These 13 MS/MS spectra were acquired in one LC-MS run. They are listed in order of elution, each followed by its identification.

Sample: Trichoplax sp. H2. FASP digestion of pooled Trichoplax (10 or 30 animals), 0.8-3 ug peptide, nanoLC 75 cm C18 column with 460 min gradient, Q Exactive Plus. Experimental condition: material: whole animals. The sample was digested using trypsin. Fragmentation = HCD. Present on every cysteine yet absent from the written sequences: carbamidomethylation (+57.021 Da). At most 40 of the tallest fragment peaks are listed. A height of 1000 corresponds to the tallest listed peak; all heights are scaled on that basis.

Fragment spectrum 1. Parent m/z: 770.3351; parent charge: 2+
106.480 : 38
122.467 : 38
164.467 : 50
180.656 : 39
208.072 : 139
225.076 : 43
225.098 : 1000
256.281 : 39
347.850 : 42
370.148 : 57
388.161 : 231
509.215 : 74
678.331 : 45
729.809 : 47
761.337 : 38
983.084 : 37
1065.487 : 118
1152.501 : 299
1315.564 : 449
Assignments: 509.215 (y4), 1065.487 (y10), 1152.501 (y11), 1315.564 (y12), 225.098 (b2), 388.161 (b3), 370.148 (b3-18), 761.337 (precursor-18^2)
Sequence: SHYSGSGNQISCSR (90%)

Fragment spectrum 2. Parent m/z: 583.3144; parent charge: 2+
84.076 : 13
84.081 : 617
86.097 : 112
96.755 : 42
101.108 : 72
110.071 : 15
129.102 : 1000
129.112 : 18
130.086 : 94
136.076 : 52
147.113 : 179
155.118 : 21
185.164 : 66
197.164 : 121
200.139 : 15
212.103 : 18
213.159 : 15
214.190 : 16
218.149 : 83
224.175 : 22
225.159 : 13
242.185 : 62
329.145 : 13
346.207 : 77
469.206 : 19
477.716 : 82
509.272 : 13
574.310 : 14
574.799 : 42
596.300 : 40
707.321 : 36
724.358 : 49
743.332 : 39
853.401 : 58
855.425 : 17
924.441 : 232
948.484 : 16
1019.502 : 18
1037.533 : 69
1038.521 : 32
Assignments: 147.113 (y1), 218.149 (y2), 346.207 (y4), 509.272 (y5), 596.300 (y6), 724.358 (y7), 853.401 (y8), 924.441 (y9), 1037.533 (y10), 242.185 (b2), 948.484 (b9), 1019.502 (b10), 129.102 (y1-18), 130.086 (y1-17), 200.139 (y2-18), 224.175 (b2-18), 225.159 (b2-17), 101.108 (a1), 214.190 (a2), 574.310 (precursor-18^2), 574.799 (precursor-17^2), 329.145 (internal-AEQ), 84.081 (K-17 immonium), 86.097 (L/I immonium), 136.076 (Y immonium)
Sequence: KIAEQSYGAAK (99%)

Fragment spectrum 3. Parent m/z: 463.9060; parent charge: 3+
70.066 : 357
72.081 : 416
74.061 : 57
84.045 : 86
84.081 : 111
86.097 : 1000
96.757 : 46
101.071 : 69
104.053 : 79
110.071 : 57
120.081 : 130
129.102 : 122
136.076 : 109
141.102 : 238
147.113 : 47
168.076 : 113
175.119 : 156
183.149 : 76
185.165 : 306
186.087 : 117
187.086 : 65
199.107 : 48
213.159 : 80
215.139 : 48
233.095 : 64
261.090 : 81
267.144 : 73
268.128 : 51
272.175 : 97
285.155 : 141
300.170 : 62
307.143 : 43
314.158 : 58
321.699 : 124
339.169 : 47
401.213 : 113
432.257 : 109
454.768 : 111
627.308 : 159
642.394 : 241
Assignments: 147.113 (y1), 74.061 (y1^2), 307.143 (y2), 339.169 (y6^2), 213.159 (b2), 129.102 (y1-18), 185.165 (a2), 70.066 (P immonium), 72.081 (V immonium), 84.081 (K-17 immonium), 86.097 (L/I immonium)
Sequence: LVNSDIAPSSVCK (90%)

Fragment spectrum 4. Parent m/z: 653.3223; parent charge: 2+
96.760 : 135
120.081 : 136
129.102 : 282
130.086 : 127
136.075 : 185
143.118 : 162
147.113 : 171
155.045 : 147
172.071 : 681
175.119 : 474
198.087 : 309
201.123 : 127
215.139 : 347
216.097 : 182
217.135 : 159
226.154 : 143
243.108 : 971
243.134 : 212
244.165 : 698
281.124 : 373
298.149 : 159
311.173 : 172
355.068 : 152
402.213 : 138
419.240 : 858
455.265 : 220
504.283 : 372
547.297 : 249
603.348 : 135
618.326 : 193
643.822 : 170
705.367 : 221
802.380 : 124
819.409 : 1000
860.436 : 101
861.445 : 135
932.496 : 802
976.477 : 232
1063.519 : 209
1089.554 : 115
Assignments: 175.119 (y1), 419.240 (y3), 547.297 (y4), 705.367 (y6), 819.409 (y7), 932.496 (y8), 172.071 (b2), 243.108 (b3), 402.213 (y3-17), 802.380 (y7-17), 155.045 (b2-17), 120.081 (F immonium)
Sequence: GNAMLNSAQPFR (99%)

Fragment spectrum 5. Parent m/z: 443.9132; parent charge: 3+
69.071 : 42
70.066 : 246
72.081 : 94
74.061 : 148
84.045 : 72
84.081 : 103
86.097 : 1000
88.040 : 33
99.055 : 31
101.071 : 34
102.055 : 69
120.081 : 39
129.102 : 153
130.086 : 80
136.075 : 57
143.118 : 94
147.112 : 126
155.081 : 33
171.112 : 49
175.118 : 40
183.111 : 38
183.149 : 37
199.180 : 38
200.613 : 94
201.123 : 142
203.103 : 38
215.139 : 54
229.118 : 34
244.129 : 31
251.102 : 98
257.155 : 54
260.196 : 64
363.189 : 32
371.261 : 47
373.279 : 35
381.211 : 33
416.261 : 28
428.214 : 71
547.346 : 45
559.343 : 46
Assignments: 147.112 (y1), 74.061 (y1^2), 260.196 (y2), 373.279 (y3), 559.343 (y5), 244.129 (b2), 428.214 (b4), 129.102 (y1-18), 130.086 (y1-17), 88.040 (a1), 201.123 (internal-DL-28), 215.139 (internal-IT), 229.118 (internal-DL), 70.066 (P immonium), 84.045 (E-18 immonium), 84.081 (K-17 immonium), 86.097 (L/I immonium), 102.055 (E immonium)
Sequence: DKSPITEADLLK (99%)

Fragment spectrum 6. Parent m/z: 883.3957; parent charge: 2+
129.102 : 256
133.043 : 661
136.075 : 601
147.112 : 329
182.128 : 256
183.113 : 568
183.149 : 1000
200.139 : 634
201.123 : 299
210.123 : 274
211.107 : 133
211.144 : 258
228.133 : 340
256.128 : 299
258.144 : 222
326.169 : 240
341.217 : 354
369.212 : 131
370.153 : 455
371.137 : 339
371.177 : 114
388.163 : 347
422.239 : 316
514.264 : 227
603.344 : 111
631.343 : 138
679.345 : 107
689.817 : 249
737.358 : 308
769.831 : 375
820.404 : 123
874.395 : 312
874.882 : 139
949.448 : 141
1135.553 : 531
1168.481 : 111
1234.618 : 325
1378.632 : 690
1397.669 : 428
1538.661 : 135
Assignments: 147.112 (y1), 422.239 (y3), 737.358 (y5), 1168.481 (y9), 1378.632 (y11), 689.817 (y11^2), 1538.661 (y12), 769.831 (y12^2), 228.133 (b2), 388.163 (b3), 129.102 (y1-18), 258.144 (y2-17), 210.123 (b2-18), 211.107 (b2-17), 370.153 (b3-18), 371.137 (b3-17), 200.139 (a2), 874.395 (precursor-18^2), 874.882 (precursor-17^2), 183.149 (internal-PL-28), 211.144 (internal-PL), 326.169 (internal-PLD), 371.177 (internal-CPL), 133.043 (C(cam) immonium)
Sequence: QVCPLDNSDWEFQK (90%)
Likely also present: TGPIYVSVESSEQLEK (2+), giving 256.128 (b3), 369.212 (b4), 631.343 (b6), 820.404 (y7), 949.448 (y8), 1234.618 (y11), 1397.669 (y12)

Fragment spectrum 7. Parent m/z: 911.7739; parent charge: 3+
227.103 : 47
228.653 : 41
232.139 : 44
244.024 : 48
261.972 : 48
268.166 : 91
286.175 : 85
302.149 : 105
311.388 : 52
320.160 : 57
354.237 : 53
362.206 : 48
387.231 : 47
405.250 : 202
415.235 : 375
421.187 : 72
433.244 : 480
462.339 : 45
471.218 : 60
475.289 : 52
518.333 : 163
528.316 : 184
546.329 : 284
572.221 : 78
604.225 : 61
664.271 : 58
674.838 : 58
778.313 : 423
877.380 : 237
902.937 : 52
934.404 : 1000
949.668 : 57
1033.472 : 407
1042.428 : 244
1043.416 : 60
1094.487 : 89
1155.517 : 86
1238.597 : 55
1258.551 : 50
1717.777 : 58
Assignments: 421.187 (y3), 664.271 (y5), 778.313 (y6), 877.380 (y7), 934.404 (y8), 1033.472 (y9), 1717.777 (y15), 1094.487 (y21^2), 286.175 (b3), 433.244 (b4), 546.329 (b5), 268.166 (b3-18), 415.235 (b4-18), 528.316 (b5-18), 405.250 (a4), 518.333 (a5), 227.103 (internal-PE), 302.149 (internal-ATF-18), 320.160 (internal-ATF), 362.206 (internal-TFI), 471.218 (internal-PASAGS), 572.221 (internal-PESEE)
Sequence: IATFIPASAGSPESEELVGVNNEMDR (90%)

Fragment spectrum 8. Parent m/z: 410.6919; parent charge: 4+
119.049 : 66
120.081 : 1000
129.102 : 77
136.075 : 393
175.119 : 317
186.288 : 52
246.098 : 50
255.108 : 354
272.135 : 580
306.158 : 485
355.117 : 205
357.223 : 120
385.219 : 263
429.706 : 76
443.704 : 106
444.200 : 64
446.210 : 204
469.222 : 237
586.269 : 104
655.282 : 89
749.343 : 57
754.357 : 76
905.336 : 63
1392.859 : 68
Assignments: 175.119 (y1), 306.158 (y2), 469.222 (y3), 655.282 (y5), 754.357 (y6), 446.210 (y7^2), 272.135 (b2), 385.219 (b3), 749.343 (b6), 443.704 (b7^2), 586.269 (b10^2), 255.108 (b2-17), 357.223 (a3), 355.117 (internal-GCH), 120.081 (F immonium), 136.075 (Y immonium)
Sequence: DRIFGCHVADYMR (99%)

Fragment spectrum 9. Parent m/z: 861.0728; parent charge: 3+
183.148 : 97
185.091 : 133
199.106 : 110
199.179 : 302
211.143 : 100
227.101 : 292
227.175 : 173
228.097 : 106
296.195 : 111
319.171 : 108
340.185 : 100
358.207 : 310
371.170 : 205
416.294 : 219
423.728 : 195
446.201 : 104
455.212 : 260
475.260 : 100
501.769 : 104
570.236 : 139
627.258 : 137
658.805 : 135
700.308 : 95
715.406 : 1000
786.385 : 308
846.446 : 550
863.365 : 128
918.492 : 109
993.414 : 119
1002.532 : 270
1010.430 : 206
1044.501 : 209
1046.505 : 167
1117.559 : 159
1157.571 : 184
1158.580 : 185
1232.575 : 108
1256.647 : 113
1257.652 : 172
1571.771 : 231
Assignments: 416.294 (y3), 715.406 (y6), 358.207 (y6^2), 846.446 (y7), 423.728 (y7^2), 1002.532 (y9), 501.769 (y9^2), 1117.559 (y10), 1232.575 (y11), 1571.771 (y14), 786.385 (y14^2), 185.091 (b2), 371.170 (b3), 700.308 (b6), 863.365 (b7), 1010.430 (b8), 993.414 (b8-17), 199.106 (internal-PE-28), 227.101 (internal-PE), 340.185 (internal-PEL), 455.212 (internal-PELD), 570.236 (internal-PELDD), 627.258 (internal-PELDDG)
Sequence: SPWSNQYFPELDDGVMPSDKLR (99%)

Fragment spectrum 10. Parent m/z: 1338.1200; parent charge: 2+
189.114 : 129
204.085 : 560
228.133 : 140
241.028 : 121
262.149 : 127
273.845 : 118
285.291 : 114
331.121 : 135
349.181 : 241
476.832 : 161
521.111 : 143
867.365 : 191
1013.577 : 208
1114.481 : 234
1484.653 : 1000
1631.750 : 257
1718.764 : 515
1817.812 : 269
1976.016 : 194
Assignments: 262.149 (y2), 349.181 (y3), 1114.481 (y10), 1484.653 (y13), 1631.750 (y14), 1718.764 (y15), 1817.812 (y16), 228.133 (internal-LN), 331.121 (internal-NDT)
Sequence: EVLNDTWVSFPSWSEDSTFVSSR (90%)

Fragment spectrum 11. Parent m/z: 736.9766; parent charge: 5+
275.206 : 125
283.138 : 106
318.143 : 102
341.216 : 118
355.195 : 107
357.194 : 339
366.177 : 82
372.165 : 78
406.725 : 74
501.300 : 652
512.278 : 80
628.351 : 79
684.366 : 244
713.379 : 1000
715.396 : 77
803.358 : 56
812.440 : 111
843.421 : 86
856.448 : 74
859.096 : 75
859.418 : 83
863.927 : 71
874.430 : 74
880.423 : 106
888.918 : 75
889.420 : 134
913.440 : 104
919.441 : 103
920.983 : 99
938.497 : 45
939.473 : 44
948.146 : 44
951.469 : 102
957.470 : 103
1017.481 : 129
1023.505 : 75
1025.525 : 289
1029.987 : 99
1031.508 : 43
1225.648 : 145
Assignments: 275.206 (y2), 501.300 (y4), 713.379 (y6), 357.194 (y6^2), 812.440 (y7), 406.725 (y7^2), 341.216 (b3), 888.918 (b15^2), 1029.987 (b18^2), 919.441 (b25^3), 283.138 (internal-PAN), 355.195 (internal-PEK), 372.165 (internal-ANW), 889.420 (b15^2 M+1)
Sequence: LVQAFQYTDKHGEVCPANWKPGGATIVPDPEKK (90%)

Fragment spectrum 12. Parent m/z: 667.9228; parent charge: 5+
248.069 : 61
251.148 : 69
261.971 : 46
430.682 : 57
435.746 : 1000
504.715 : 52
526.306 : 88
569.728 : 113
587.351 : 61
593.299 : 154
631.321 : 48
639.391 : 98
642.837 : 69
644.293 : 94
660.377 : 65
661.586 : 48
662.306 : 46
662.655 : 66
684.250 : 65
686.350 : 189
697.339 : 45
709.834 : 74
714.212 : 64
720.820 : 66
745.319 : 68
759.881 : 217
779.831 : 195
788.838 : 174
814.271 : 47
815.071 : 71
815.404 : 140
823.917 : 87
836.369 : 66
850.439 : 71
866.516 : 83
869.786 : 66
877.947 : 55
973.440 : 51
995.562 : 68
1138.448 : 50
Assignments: 435.746 (y8^2), 593.299 (y11^2), 642.837 (y12^2), 686.350 (y13^2), 759.881 (y14^2), 823.917 (y15^2), 430.682 (b7^2), 973.440 (b8), 644.293 (b10^2), 745.319 (b12^2), 788.838 (b13^2), 815.404 (y15-17^2), 779.831 (b13-18^2), 836.369 (b14-18^2), 251.148 (internal-HI)
Sequence: HNDDIQHIWQSDSIQFSVAEDPRGNTLGR (90%)
Likely also present: GHM(+15.99)NNNPNLENLLTHIR (3+), giving 526.306 (y4), 639.391 (y5), 684.250 (b6), 866.516 (y7), 995.562 (y8)

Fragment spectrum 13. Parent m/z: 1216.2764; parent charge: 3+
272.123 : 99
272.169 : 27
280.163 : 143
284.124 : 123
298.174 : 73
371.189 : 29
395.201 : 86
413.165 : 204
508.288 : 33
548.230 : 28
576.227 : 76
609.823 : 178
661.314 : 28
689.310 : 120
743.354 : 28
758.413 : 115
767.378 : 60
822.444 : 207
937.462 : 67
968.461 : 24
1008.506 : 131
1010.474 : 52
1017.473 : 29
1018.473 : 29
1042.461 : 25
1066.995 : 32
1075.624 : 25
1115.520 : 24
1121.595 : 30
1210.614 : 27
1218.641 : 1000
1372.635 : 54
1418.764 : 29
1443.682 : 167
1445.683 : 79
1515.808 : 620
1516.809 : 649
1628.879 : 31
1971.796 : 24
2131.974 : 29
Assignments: 395.201 (y3), 508.288 (y4), 822.444 (y7), 937.462 (y8), 1008.506 (y9), 1121.595 (y10), 1218.641 (y11), 609.823 (y11^2), 1418.764 (y13), 1515.808 (y14), 758.413 (y14^2), 1628.879 (y15), 272.123 (b3), 371.189 (b4), 1115.520 (b10), 1372.635 (b12), 1443.682 (b13), 2131.974 (b19), 767.378 (b7-17), 1210.614 (precursor-17^3), 280.163 (internal-LPS-18), 284.124 (internal-PGE), 298.174 (internal-LPS), 413.165 (internal-PGEE), 576.227 (internal-PGEEY), 689.310 (internal-PGEEYL), 1516.809 (y14 M+1)
Sequence: GVDVWNLEAMKEAPGEEYLPSIPIADSNLLYGR (90%)